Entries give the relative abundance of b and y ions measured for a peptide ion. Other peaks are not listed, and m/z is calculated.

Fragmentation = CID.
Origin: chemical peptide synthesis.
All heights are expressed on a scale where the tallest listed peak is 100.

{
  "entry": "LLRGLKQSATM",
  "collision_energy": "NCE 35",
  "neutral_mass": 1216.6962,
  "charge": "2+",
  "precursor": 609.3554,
  "peak_list": [[227.175, 3, "b2"], [251.106, 20, "y2"], [277.195, 1, "b5^2+"], [322.143, 8, "y3"], [333.168, 1, "y6^2+"], [341.242, 5, "b6^2+"], [383.277, 21, "b3"], [405.271, 10, "b7^2+"], [409.175, 6, "y4"], [418.221, 3, "y8^2+"], [440.298, 12, "b4"], [448.787, 8, "b8^2+"], [484.306, 100, "b9^2+"], [496.271, 9, "y9^2+"], [534.830, 61, "b10^2+"], [537.234, 10, "y5"], [552.813, 8, "y10^2+"], [553.382, 64, "b5"], [665.329, 22, "y6"], [681.477, 61, "b6"], [778.413, 4, "y7"], [809.536, 42, "b7"], [835.434, 9, "y8"], [896.568, 17, "b8"], [967.605, 38, "b9"], [991.535, 4, "y9"], [1068.652, 4, "b10"], [1104.619, 1, "y10"]]
}

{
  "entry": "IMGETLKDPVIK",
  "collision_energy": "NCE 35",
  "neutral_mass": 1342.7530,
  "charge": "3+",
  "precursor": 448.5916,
  "peak_list": [[147.113, 1, "y1"], [180.136, 1, "y3^2+"], [245.132, 6, "b2"], [260.197, 1, "y2"], [286.176, 1, "y5^2+"], [302.153, 1, "b3"], [350.224, 1, "y6^2+"], [359.265, 1, "y3"], [387.215, 1, "b7^2+"], [406.766, 1, "y7^2+"], [431.196, 1, "b4"], [456.318, 7, "y4"], [457.289, 3, "y8^2+"], [493.255, 1, "b9^2+"], [521.811, 1, "y9^2+"], [532.244, 1, "b5"], [542.789, 1, "b10^2+"], [550.322, 100, "y10^2+"], [571.345, 1, "y5"], [599.331, 1, "b11^2+"], [615.842, 66, "y11^2+"], [645.328, 1, "b6"], [699.440, 1, "y6"], [773.423, 1, "b7"], [812.524, 1, "y7"], [888.450, 1, "b8"], [913.572, 1, "y8"], [985.502, 1, "b9"], [1084.571, 1, "b10"], [1099.636, 1, "y10"]]
}

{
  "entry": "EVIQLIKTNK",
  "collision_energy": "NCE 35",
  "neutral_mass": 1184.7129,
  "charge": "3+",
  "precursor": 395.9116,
  "peak_list": [[181.605, 1, "y3^2+"], [358.737, 32, "y6^2+"], [362.203, 4, "y3"], [412.766, 1, "b7^2+"], [422.766, 41, "y7^2+"], [479.308, 100, "y8^2+"], [490.298, 2, "y4"], [520.311, 1, "b9^2+"], [528.842, 1, "y9^2+"], [603.382, 1, "y5"], [696.429, 1, "b6"], [716.466, 1, "y6"], [824.524, 1, "b7"], [844.525, 1, "y7"], [925.572, 1, "b8"]]
}

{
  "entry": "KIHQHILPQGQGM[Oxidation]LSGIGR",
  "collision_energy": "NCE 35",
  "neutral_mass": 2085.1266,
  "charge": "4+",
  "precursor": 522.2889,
  "peak_list": [[173.116, 1, "y3^2+"], [175.119, 5, "y1"], [190.126, 1, "b3^2+"], [232.140, 8, "y2"], [242.186, 2, "b2"], [245.143, 9, "y5^2+"], [253.154, 1, "b6^3+"], [254.156, 1, "b4^2+"], [290.848, 1, "b7^3+"], [301.685, 8, "y6^2+"], [322.685, 3, "b5^2+"], [345.224, 10, "y3"], [375.202, 8, "y7^2+"], [379.227, 9, "b6^2+"], [379.245, 9, "b3"], [384.893, 4, "b10^3+"], [402.246, 60, "y4"], [403.713, 26, "y8^2+"], [427.579, 16, "b11^3+"], [435.769, 35, "b7^2+"], [446.586, 41, "b12^3+"], [467.742, 10, "y9^2+"], [484.295, 7, "b8^2+"], [489.278, 71, "y5"], [495.598, 100, "b13^3+"], [496.253, 51, "y10^2+"], [507.304, 25, "b4"], [533.293, 46, "b14^3+"], [548.325, 50, "b9^2+"], [560.282, 4, "y11^2+"], [562.303, 99, "b15^3+"], [569.970, 4, "y16^3+"], [576.835, 10, "b10^2+"], [581.310, 11, "b16^3+"], [602.362, 38, "y6"], [608.809, 8, "y12^2+"], [619.005, 17, "b17^3+"], [638.012, 11, "b18^3+"], [640.865, 41, "b11^2+"], [644.363, 7, "b5"], [653.351, 32, "y18^3+"], [665.351, 4, "y13^2+"], [669.375, 45, "b12^2+"], [721.893, 2, "y14^2+"], [742.893, 85, "b13^2+"], [749.397, 5, "y7"], [757.447, 5, "b6"], [790.422, 3, "y15^2+"], [799.435, 23, "b14^2+"], [806.419, 5, "y8"], [854.452, 1, "y16^2+"], [870.531, 9, "b7"], [871.462, 9, "b16^2+"], [934.477, 1, "y9"], [967.584, 1, "b8"], [979.523, 1, "y18^2+"], [991.499, 1, "y10"], [1216.610, 1, "y12"]]
}

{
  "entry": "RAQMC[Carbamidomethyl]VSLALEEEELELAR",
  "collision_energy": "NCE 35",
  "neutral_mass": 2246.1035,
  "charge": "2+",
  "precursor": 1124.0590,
  "peak_list": [[356.204, 5, "b3"], [359.240, 25, "y3"], [487.245, 9, "b4"], [488.283, 10, "y4"], [509.252, 5, "b9^2+"], [559.272, 1, "y9^2+"], [565.794, 3, "b10^2+"], [601.367, 71, "y5"], [630.315, 16, "b11^2+"], [647.275, 8, "b5"], [651.333, 3, "y11^2+"], [730.409, 67, "y6"], [746.344, 23, "b6"], [751.391, 4, "y13^2+"], [759.358, 10, "b13^2+"], [823.879, 4, "b14^2+"], [833.376, 20, "b7"], [859.452, 82, "y7"], [880.421, 3, "b15^2+"], [944.943, 2, "b16^2+"], [946.460, 36, "b8"], [946.461, 36, "y16^2+"], [988.495, 97, "y8"], [1001.485, 12, "b17^2+"], [1010.490, 3, "y17^2+"], [1017.497, 60, "b9"], [1037.003, 2, "b18^2+"], [1046.008, 4, "y18^2+"], [1117.537, 7, "y9"], [1130.581, 27, "b10"], [1230.621, 29, "y10"], [1259.624, 100, "b11"], [1301.658, 44, "y11"], [1388.666, 71, "b12"], [1414.742, 20, "y12"], [1501.774, 52, "y13"], [1517.709, 49, "b13"], [1600.843, 18, "y14"], [1646.751, 45, "b14"], [1759.835, 11, "b15"], [1760.874, 26, "y15"], [1888.878, 33, "b16"], [1891.914, 10, "y16"]]
}

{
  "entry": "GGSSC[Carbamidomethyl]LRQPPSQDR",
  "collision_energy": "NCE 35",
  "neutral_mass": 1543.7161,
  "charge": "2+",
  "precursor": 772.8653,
  "peak_list": [[289.114, 1, "b4"], [290.146, 2, "y2"], [414.204, 2, "y7^2+"], [418.204, 3, "y3"], [449.145, 9, "b5"], [472.224, 1, "b9^2+"], [492.254, 3, "y8^2+"], [505.237, 3, "y4"], [520.751, 1, "b10^2+"], [548.797, 5, "y9^2+"], [562.229, 2, "b6"], [564.267, 1, "b11^2+"], [602.289, 11, "y5"], [628.296, 4, "b12^2+"], [628.812, 4, "y10^2+"], [672.328, 5, "y11^2+"], [685.810, 1, "b13^2+"], [699.342, 100, "y6"], [715.844, 8, "y12^2+"], [718.330, 45, "b7"], [744.355, 2, "y13^2+"], [827.401, 19, "y7"], [846.389, 52, "b8"], [943.441, 7, "b9"], [983.502, 1, "y8"], [1040.494, 1, "b10"], [1096.586, 24, "y9"], [1127.526, 6, "b11"], [1255.585, 5, "b12"], [1256.616, 3, "y10"], [1343.648, 1, "y11"], [1370.612, 71, "b13"], [1430.681, 1, "y12"]]
}

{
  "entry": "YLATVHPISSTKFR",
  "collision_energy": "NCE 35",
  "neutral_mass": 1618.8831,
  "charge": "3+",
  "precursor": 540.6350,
  "peak_list": [[175.119, 1, "y1"], [225.645, 1, "y3^2+"], [276.169, 1, "y4^2+"], [277.155, 11, "b2"], [322.187, 1, "y2"], [343.187, 1, "b6^2+"], [348.192, 3, "b3"], [363.201, 1, "y6^2+"], [450.282, 4, "y3"], [468.269, 7, "y8^2+"], [491.771, 3, "b9^2+"], [548.308, 1, "b5"], [551.330, 1, "y4"], [585.811, 1, "b11^2+"], [586.333, 6, "y10^2+"], [636.857, 16, "y11^2+"], [638.362, 1, "y5"], [672.375, 100, "y12^2+"], [685.367, 2, "b6"], [723.393, 2, "b13^2+"], [725.394, 3, "y6"], [728.917, 5, "y13^2+"], [782.420, 1, "b7"], [838.478, 2, "y7"], [895.504, 1, "b8"], [935.531, 3, "y8"], [982.536, 1, "b9"], [1072.590, 1, "y9"], [1170.615, 1, "b11"]]
}

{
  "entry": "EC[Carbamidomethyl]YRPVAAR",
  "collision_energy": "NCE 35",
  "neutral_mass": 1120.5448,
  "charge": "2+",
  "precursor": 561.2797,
  "peak_list": [[175.119, 14, "y1"], [208.634, 1, "y4^2+"], [246.156, 4, "y2"], [257.161, 1, "y5^2+"], [290.081, 5, "b2"], [305.126, 1, "b4^2+"], [317.193, 10, "y3"], [335.211, 3, "y6^2+"], [353.652, 1, "b5^2+"], [416.743, 16, "y7^2+"], [438.705, 1, "b7^2+"], [453.144, 2, "b3"], [474.224, 1, "b8^2+"], [496.758, 91, "y8^2+"], [513.314, 100, "y5"], [609.245, 21, "b4"], [669.415, 1, "y6"], [706.298, 1, "b5"], [805.366, 7, "b6"], [832.479, 1, "y7"], [876.403, 10, "b7"], [947.440, 43, "b8"], [992.509, 1, "y8"]]
}

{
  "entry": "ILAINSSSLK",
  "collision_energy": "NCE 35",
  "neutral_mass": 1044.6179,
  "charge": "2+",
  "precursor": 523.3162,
  "peak_list": [[147.113, 1, "y1"], [227.175, 27, "b2"], [260.197, 1, "y2"], [261.150, 1, "y5^2+"], [298.213, 12, "b3"], [318.172, 1, "y6^2+"], [347.229, 2, "y3"], [374.714, 1, "y7^2+"], [410.232, 2, "y8^2+"], [411.297, 6, "b4"], [434.261, 2, "y4"], [466.774, 4, "y9^2+"], [521.293, 1, "y5"], [525.340, 1, "b5"], [612.372, 1, "b6"], [635.336, 24, "y6"], [699.404, 1, "b7"], [748.420, 19, "y7"], [786.436, 1, "b8"], [819.457, 100, "y8"], [899.520, 1, "b9"], [932.541, 6, "y9"]]
}

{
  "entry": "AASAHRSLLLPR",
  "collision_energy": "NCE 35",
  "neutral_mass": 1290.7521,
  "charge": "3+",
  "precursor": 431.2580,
  "peak_list": [[136.589, 1, "y2^2+"], [143.081, 6, "b2"], [175.119, 2, "y1"], [193.132, 1, "y3^2+"], [230.114, 3, "b3"], [249.674, 2, "y4^2+"], [272.172, 4, "y2"], [297.659, 4, "b6^2+"], [301.151, 1, "b4"], [306.216, 1, "y5^2+"], [341.175, 7, "b7^2+"], [385.256, 13, "y3"], [397.717, 21, "b8^2+"], [427.782, 1, "y7^2+"], [438.210, 1, "b5"], [454.259, 7, "b9^2+"], [496.312, 36, "y8^2+"], [498.340, 16, "y4"], [510.801, 4, "b10^2+"], [531.830, 19, "y9^2+"], [559.327, 2, "b11^2+"], [575.346, 100, "y10^2+"], [594.311, 1, "b6"], [610.865, 15, "y11^2+"], [611.424, 15, "y5"], [681.343, 1, "b7"], [698.456, 4, "y6"], [794.427, 1, "b8"], [907.511, 1, "b9"]]
}

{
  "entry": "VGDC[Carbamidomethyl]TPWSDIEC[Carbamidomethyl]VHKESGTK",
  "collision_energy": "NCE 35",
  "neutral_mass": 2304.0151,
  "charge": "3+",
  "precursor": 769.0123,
  "peak_list": [[248.160, 1, "y2"], [261.132, 1, "y5^2+"], [272.124, 2, "b3"], [305.182, 1, "y3"], [325.179, 2, "y6^2+"], [392.214, 1, "y4"], [432.155, 1, "b4"], [443.243, 1, "y8^2+"], [521.257, 1, "y5"], [523.258, 2, "y9^2+"], [533.202, 5, "b5"], [587.780, 1, "y10^2+"], [630.255, 1, "b6"], [644.322, 5, "y11^2+"], [649.352, 1, "y6"], [701.835, 3, "y12^2+"], [745.351, 6, "y13^2+"], [786.410, 2, "y7"], [816.334, 1, "b7"], [828.843, 1, "b14^2+"], [838.391, 4, "y14^2+"], [885.479, 1, "y8"], [886.917, 100, "y15^2+"], [903.367, 1, "b8"], [937.441, 22, "y16^2+"], [957.411, 1, "b16^2+"], [1000.927, 1, "b17^2+"], [1017.456, 12, "y17^2+"], [1018.393, 5, "b9"], [1029.438, 1, "b18^2+"], [1045.510, 1, "y9"], [1074.970, 7, "y18^2+"], [1079.962, 1, "b19^2+"], [1103.481, 15, "y19^2+"], [1131.478, 1, "b10"], [1174.552, 1, "y10"], [1260.520, 1, "b11"], [1287.636, 1, "y11"], [1402.663, 1, "y12"], [1420.551, 1, "b12"], [1489.695, 1, "y13"], [1772.827, 1, "y15"]]
}